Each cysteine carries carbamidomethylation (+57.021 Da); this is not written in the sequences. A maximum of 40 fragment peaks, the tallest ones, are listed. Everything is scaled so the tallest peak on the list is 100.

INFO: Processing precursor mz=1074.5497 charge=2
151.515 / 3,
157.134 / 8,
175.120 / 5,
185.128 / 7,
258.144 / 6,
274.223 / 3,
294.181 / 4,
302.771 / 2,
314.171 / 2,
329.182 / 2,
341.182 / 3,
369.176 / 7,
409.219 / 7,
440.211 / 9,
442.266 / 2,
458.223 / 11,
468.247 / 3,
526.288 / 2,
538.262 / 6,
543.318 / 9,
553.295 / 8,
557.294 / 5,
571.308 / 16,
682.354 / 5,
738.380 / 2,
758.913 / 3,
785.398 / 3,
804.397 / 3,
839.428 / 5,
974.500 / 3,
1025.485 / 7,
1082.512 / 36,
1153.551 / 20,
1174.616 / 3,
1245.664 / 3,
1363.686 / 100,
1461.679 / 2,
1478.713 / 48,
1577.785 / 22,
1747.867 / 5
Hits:
  AIESGLVDPLAGGETTVEAYR (near certain, 99%)
Modifications: none | Formula: C93H150N24O34 | Error: +4.8 ppm | Explained intensity: 83% | Bond coverage: 15 of 20 | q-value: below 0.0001
Ion assignments: a2 (157.134); y1 (175.120); b2 (185.128); b3 (314.171); y3 (409.219); b5-H2O (440.211); b5 (458.223); y4 (538.262); b6-H2O (553.295); b6 (571.308); y13++ (682.354); y6 (738.380); b8 (785.398); y7 (839.428); y9 (1025.485); y10 (1082.512); y11 (1153.551); y13 (1363.686); y14-NH3 (1461.679); y14 (1478.713); y15 (1577.785); y17 (1747.867)
Looks chimeric with: VASEDSGASTATVGLWIDAGSR (2+), giving b3 (258.144); y7 (804.397); y9 (974.500); y11 (1174.616); y12 (1245.664)

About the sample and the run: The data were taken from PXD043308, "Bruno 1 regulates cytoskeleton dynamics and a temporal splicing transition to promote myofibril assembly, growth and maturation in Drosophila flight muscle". The origin of the sample is Drosophila melanogaster. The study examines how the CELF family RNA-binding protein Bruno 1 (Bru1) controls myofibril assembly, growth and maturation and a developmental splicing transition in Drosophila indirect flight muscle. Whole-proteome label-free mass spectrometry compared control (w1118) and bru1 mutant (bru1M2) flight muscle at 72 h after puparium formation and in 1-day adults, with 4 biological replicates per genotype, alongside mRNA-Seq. Experimental condition: material: flight muscle. Enzyme: trypsin. Instrument: Q Exactive HF, HCD.